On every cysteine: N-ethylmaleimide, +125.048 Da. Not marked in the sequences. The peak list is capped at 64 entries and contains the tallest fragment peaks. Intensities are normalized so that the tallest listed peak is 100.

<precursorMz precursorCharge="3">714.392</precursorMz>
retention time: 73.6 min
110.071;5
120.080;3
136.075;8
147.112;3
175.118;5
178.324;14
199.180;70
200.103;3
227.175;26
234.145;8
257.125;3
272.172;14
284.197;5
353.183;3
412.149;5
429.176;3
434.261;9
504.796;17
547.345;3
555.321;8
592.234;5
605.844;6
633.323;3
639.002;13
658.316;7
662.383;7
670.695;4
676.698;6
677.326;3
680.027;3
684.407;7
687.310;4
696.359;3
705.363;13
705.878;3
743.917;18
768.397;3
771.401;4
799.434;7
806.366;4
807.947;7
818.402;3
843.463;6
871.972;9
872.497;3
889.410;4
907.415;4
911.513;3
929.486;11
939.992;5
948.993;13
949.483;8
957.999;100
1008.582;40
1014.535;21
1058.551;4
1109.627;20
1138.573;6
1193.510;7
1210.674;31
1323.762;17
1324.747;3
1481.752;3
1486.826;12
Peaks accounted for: 147.112 y1; 234.145 y2; 434.261 y4; 547.345 y5; 684.407 y6; 1008.582 y9; 504.796 y9^2; 1109.627 y10; 555.321 y10^2; 1210.674 y11; 605.844 y11^2; 1323.762 y12; 662.383 y12^2; 1486.826 y13; 743.917 y13^2; 807.947 y14^2; 843.463 y15^2; 871.972 y16^2; 929.486 y17^2; 957.999 y18^2; 639.002 y18^3; 1014.535 y19^2; 676.698 y19^3; 227.175 b2; 284.197 b3; 818.402 b8; 799.434 y14-NH3^2; 948.993 y18-H2O^2; 949.483 y18-NH3^2; 199.180 a2; 200.103 int(AQ); 257.125 int(GAQ); 110.071 immonium H; 136.075 immonium Y
First choice: LLGDGAQYLTTPNLHITVSK - 99%
Matched intensity: 78%
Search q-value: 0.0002
Stretches of unproven order: P12-L14, T17-V18

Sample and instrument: Organisms in this study: Yarrowia lipolytica and Rhodotorula toruloides. Sample conditions: strain: IFO0880; material: cells; method: label-free data-dependent acquisition, Orbitrap Fusion Lumos. Proteins were cut into peptides with trypsin. Fragmentation = HCD.